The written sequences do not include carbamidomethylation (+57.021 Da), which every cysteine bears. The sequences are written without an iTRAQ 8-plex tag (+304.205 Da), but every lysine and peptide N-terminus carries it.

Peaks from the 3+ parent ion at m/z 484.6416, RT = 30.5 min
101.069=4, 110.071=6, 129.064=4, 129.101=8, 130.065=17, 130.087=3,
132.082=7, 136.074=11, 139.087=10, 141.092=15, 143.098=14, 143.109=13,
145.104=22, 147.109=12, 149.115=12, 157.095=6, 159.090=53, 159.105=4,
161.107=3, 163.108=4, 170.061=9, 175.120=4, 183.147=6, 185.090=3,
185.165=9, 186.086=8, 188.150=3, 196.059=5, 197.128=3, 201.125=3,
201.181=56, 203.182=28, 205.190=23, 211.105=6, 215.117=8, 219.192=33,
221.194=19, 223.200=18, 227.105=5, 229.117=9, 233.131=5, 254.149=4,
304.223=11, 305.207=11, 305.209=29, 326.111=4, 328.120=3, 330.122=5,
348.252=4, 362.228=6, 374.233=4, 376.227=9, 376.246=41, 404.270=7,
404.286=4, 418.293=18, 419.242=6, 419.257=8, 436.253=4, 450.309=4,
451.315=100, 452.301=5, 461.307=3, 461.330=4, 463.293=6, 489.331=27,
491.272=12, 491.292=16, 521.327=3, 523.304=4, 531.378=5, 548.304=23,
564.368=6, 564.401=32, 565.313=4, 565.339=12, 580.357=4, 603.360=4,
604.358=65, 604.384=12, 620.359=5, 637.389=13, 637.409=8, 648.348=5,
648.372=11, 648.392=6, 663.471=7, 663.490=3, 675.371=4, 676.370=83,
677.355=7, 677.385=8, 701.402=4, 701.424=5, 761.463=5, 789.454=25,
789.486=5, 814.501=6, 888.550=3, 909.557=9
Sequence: WGQIVIK (prob. 99%)
Error: -6.3 ppm
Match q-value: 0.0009
Residues the ladder does not order: none
Fragment matches:
- imm. Q, 101.069
- imm. W, 159.090
- cleaved tag, 305.209
- y1, 451.315
- a1, 463.293
- b1, 491.292
- b2, 548.304
- y2, 564.401
- a3, 648.372
- y3, 663.471
- b3, 676.370
- a4, 761.463
- b4, 789.454

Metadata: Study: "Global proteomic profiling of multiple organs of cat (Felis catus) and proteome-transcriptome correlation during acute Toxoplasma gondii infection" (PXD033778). Species of origin: Felis catus. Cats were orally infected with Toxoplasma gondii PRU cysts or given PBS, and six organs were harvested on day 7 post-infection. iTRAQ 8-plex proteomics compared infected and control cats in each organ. The enzyme used for digestion was trypsin. Data were collected on TripleTOF 5600.